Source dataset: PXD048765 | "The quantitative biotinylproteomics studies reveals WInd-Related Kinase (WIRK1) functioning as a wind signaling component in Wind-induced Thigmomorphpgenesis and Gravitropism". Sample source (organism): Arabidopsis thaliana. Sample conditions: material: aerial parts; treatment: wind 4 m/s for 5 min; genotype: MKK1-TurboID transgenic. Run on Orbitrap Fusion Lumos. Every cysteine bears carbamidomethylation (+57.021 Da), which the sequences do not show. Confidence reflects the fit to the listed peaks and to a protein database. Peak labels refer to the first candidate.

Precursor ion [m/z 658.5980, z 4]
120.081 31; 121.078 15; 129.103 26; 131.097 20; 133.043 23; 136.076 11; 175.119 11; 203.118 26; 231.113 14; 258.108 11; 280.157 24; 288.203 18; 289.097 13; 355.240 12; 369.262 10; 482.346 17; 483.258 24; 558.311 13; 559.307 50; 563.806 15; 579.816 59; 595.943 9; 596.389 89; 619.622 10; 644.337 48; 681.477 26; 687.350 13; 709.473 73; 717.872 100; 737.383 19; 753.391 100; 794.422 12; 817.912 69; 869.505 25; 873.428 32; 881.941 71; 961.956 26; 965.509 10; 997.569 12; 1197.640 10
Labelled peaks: 175.119: y1 +R; 288.203: y2 +L; 579.816: y10^2; 644.337: y11^2 +E; 717.872: y12^2 +F; 753.391: y13^2 +A; 817.912: y14^2 +E; 881.941: y15^2 +Q; 961.956: y16^2 +C; 369.262: b3 +RVL; 482.346: b4 +L; 596.389: b5 +N; 709.473: b6 +I; 355.240: b6^2; 869.505: b7 +C; 997.569: b8 +Q; 563.806: b9^2 +E; 1197.640: b10 +A; 737.383: b12^2 +FE; 873.428: y15-NH3^2; 120.081: b2-NH3^2; 681.477: a6; 258.108: internal QE; 289.097: internal CQ; 133.043: imm(C(cam))
Interpretation: RVLLNICQEAFEGASQLREELR
Assignment confidence: 0.99
Modifications: only the fixed ones
Molecular formula: C112H187N35O36S
Monoisotopic mass: 2630.3599 Da
Mass error: +1.1 ppm
Share of listed intensity explained: 77%
Organism: Arabidopsis thaliana
Precursor neutral mass: 2630.363 Da
Order taken from the database: R1-L3, G13-E20